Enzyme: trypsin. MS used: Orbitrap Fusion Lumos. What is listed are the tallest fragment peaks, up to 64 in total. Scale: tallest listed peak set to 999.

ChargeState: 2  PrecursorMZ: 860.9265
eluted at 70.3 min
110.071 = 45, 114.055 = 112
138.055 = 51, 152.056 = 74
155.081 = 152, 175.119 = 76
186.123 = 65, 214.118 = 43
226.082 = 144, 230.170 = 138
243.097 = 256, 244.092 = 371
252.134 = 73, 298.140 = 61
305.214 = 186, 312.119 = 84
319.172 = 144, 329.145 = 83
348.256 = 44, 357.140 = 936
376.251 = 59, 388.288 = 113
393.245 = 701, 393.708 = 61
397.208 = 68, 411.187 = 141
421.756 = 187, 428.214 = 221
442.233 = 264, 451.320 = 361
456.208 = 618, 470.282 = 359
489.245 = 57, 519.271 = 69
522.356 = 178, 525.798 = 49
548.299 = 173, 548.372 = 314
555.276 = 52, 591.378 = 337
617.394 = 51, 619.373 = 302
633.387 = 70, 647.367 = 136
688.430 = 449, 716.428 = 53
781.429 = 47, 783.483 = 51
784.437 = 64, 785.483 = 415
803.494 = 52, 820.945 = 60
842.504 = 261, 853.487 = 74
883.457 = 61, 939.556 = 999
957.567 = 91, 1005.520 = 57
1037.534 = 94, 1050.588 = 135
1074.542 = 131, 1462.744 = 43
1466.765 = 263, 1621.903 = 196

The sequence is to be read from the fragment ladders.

Precursor record: m/z 860.9265 | charge 2+ | neutral mass 1719.838 Da.

y series, read from the C-terminus, beginning at water plus a proton (19.018):
y1 451.320: +432.302 = K(+304.21)
y2 522.356: +71.036 = A
y? 883.457: +361.101 = a stretch of undetermined residues
y? 1037.534: +154.077 = a gap that fits G + P (order open)
Intact peptide (MH+) less the final y ion: 683.31 = a stretch of undetermined residues

b ions: N-terminus first, starting mass one proton (1.007):
b1 114.055: +113.048 = A with the terminal +42.01
b2 243.097: +129.042 = E
b3 357.140: +114.043 = N
b4 456.208: +99.068 = V
b5 555.276: +99.068 = V

Joining the ladders at b 555.276 and y 1037.534: 129.04 = E

Reading, N- to C-terminus: [+42.0106]-AENVVE<154.077><361.101>AK[+304.2071] (unresolved stretches are given as masses).

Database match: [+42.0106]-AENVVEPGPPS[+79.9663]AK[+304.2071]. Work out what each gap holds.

PG weighs 154.074, for the gap of 154.077.
PPS[+79.9663] weighs 361.104, for the gap of 361.101.
Total: 1719.841 Da calculated, 1719.838 Da from the precursor.

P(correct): 0.99
Assignments:
* 939.556 = y7-H3PO4
* 357.140 = b3
* 456.208 = b4
* 688.430 = y4-H3PO4
* 785.483 = y5-H3PO4
* 244.092 = internal EN
* 451.320 = y1
* 470.282 = y7-H3PO4²⁺
* 591.378 = y3-H3PO4
* 842.504 = y6-H3PO4
* 243.097 = b2
* 428.214 = a4
* 421.756 = y6-H3PO4²⁺
* 305.214 = intact tag
* 522.356 = y2
* 155.081 = internal PG
* 226.082 = internal EN-H2O
* 114.055 = b1
* 1037.534 = y7
* 329.145 = a3
* 252.134 = internal PGP
* 519.271 = y7²⁺
* 186.123 = internal NV-CO
* 883.457 = y5
* 555.276 = b5
* 214.118 = internal NV